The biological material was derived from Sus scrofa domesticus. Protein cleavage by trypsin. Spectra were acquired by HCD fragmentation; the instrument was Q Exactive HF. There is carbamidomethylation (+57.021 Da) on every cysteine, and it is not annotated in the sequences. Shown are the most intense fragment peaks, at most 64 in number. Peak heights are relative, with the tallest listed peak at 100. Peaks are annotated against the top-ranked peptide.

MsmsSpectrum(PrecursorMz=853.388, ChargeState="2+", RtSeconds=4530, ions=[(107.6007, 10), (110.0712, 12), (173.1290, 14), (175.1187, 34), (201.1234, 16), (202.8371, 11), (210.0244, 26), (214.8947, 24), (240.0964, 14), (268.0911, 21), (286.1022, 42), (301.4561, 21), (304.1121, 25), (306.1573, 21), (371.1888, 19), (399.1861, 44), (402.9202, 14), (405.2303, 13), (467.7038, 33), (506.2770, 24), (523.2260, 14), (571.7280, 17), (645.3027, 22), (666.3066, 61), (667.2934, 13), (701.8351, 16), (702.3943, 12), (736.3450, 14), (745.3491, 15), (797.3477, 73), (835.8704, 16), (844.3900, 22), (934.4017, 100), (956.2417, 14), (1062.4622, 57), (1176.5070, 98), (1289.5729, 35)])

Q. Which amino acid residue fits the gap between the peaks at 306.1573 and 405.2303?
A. Gap of 99.0730 observed, consistent with residue mass 99.0684 for valine (V).

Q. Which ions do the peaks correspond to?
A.
mz,ion
110.0712,imm. H
173.1290,internal-SL-CO
175.1187,y1
201.1234,internal-SL
286.1022,b3-H2O
304.1121,b3
306.1573,y2
399.1861,b4-H2O
405.2303,y3
467.7038,y7²⁺
506.2770,y4
523.2260,y8-NH3²⁺
645.3027,y10²⁺
666.3066,y5
701.8351,y11²⁺
736.3450,y12-H2O²⁺
745.3491,y12²⁺
797.3477,y6
844.3900,prec-H2O²⁺
934.4017,y7
1062.4622,y8
1176.5070,y9
1289.5729,y10

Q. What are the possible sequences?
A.
1. ESSLLNQHMCTVMR, 90%